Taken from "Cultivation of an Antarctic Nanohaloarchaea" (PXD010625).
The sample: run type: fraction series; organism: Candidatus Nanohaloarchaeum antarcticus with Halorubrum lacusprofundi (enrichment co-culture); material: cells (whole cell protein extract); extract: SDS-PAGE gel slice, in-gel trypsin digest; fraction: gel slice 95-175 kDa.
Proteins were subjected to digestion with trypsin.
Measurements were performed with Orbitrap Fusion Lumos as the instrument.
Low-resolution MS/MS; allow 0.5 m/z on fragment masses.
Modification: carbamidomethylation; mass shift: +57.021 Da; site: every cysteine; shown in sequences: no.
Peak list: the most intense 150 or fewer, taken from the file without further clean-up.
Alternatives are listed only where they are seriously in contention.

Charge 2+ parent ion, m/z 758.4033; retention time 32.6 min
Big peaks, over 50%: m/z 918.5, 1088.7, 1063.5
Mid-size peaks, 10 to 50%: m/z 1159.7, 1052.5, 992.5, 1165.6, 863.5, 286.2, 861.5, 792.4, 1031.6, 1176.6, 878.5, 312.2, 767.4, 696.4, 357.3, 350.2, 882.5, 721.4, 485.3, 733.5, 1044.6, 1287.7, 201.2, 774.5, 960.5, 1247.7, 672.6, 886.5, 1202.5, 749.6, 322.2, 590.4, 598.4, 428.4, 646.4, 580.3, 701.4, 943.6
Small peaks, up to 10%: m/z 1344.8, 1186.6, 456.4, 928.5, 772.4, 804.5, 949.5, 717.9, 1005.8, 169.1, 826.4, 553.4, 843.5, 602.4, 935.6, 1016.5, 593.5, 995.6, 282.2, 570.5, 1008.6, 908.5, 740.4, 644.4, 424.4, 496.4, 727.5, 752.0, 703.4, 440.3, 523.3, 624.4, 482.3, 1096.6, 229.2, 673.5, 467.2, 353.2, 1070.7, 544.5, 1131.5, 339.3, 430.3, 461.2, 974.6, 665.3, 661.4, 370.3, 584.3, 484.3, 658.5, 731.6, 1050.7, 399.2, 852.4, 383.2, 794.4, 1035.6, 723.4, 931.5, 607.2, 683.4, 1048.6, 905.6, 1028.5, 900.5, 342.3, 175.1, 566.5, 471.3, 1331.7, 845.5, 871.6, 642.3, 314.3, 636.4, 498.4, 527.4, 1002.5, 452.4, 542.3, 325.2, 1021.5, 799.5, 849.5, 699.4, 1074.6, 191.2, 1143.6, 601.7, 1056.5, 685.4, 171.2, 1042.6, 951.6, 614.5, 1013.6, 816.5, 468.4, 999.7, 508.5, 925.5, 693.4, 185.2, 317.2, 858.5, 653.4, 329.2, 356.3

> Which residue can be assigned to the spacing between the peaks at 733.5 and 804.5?
Gap of 71.0 observed, consistent with residue mass 71.0 for alanine (A).

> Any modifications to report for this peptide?
No, none to report.

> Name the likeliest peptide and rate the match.
DLGAAGLGGASSELVAK
How sure: confident, 99%

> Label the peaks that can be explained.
[(317.2, "y3+"), (430.3, "y4+"), (646.4, "y6+"), (733.5, "y7+"), (804.5, "y8+"), (861.5, "y9+"), (918.5, "y10+"), (1031.6, "y11+"), (1088.7, "y12+"), (1159.7, "y13+"), (1287.7, "y15+"), (644.4, "y15++"), (229.2, "b2+"), (286.2, "b3+"), (357.3, "b4+"), (428.4, "b5+"), (485.3, "b6+"), (598.4, "b7+"), (542.3, "y5-NH3+"), (843.5, "y9-H2O+"), (900.5, "y10-H2O+"), (1013.6, "y11-H2O+"), (1070.7, "y12-H2O+"), (339.3, "b4-H2O+"), (467.2, "b6-H2O+"), (580.3, "b7-H2O+"), (852.4, "b11-H2O+"), (329.2, "a4+"), (570.5, "a7+"), (201.2, "a2+ or y2-NH3+"), (749.6, "precursor-H2O++")]

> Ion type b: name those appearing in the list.
b2, b3, b4, b5, b6 and b7.